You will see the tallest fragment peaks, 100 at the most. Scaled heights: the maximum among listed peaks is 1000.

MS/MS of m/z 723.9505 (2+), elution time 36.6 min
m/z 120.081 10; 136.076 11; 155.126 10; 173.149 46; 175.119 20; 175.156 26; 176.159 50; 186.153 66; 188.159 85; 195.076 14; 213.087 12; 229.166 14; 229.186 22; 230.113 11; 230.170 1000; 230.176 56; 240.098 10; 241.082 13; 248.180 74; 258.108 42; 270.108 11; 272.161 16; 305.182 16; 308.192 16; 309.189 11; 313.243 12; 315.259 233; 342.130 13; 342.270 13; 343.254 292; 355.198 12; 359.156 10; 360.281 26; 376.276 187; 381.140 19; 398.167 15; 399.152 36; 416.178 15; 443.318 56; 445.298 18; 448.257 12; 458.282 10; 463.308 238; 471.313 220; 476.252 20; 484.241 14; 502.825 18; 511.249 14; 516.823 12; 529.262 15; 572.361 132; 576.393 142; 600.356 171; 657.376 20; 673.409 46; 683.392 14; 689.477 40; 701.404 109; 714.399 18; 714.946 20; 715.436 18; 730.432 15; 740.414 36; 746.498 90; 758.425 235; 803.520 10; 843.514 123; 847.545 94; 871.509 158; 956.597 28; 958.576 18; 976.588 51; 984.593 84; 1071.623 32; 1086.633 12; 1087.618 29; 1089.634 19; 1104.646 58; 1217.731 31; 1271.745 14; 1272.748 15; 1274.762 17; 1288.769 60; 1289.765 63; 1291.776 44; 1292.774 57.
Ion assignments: 376.276 [y1], 463.308 [y2], 576.393 [y3], 689.477 [y4], 746.498 [y5], 847.545 [y6], 976.588 [y7], 1104.646 [y8], 343.254 [b1], 471.313 [b2], 600.356 [b3], 701.404 [b4], 758.425 [b5], 871.509 [b6], 984.593 [b7], 1071.623 [b8], 445.298 [y2-H2O], 958.576 [y7-H2O], 1086.633 [y8-H2O], 1087.618 [y8-NH3], 683.392 [b4-H2O], 740.414 [b5-H2O], 315.259 [a1], 443.318 [a2], 572.361 [a3], 673.409 [a4], 730.432 [a5], 843.514 [a6], 956.597 [a7], 714.946 [p-H2O 2+], 715.436 [p-NH3 2+], 230.113 [int(QE-CO)], 240.098 [int(QE-H2O)], 258.108 [int(QE)], 272.161 [int(TGL)], 359.156 [int(QET)], 416.178 [int(QETG)], 230.170 [cleaved tag]
Peptide call: (tmt)-LQETGLLSK(tmt), 99%
Theoretical neutral mass: 1445.8859 Da
Intensity explained: 77%
Bonds covered: 8 of 8
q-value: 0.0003
Taxon: Rattus norvegicus
Neutral mass: 1445.886 Da

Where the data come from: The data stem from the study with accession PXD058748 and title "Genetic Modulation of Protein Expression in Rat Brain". The sample derives from Rattus norvegicus. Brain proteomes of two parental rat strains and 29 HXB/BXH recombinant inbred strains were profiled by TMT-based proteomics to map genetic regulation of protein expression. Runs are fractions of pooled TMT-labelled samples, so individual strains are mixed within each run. Sample conditions: material: whole brain. The enzyme used for digestion was trypsin. Acquisition: HCD on Orbitrap Fusion.